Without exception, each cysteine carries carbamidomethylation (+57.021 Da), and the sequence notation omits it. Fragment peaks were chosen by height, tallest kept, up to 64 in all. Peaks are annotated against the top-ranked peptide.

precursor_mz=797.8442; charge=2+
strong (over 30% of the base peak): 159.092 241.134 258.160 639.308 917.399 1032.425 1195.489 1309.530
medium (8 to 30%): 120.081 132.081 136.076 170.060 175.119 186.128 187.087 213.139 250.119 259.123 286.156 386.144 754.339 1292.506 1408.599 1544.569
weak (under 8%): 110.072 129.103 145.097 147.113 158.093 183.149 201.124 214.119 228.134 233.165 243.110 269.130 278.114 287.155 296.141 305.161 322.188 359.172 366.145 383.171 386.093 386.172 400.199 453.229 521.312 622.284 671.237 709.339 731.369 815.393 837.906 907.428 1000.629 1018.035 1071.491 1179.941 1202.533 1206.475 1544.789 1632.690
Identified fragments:
175.119,y1
322.188,y2
453.229,y3
639.308,y4
754.339,y5
917.399,y6
1032.425,y7
1195.489,y8
1309.530,y9
1408.599,y10
286.156,b2
400.199,b3
158.093,y1-NH3
305.161,y2-NH3
622.284,y4-NH3
1292.506,y9-NH3
383.171,b3-NH3
258.160,a2
214.119,internal VN
250.119,internal NY-CO
278.114,internal NY
120.081,imm. F
136.076,imm. Y
159.092,imm. W
Shortlist:
1. WVNYDYDWMFR: very strong, 99%
Modified residues: none | Chemical formula: C77H95N17O19S | Intensity explained: 70% | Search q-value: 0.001 | Protein: glycerophosphodiester phosphodiesterase (glpQ, A0AAE6IW36) | Observed mass: 1593.674 Da | Order not fixed by the main ion series: none

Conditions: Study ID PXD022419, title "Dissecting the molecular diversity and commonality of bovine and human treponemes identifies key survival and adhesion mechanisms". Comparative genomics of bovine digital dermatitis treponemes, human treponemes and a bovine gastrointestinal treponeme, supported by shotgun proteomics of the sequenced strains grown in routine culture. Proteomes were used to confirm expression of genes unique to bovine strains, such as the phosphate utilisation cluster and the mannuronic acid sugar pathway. Sample details: organism: Treponema phagedenis; material: cell pellet. The peptides result from digestion with trypsin. The peptides were measured on Q Exactive.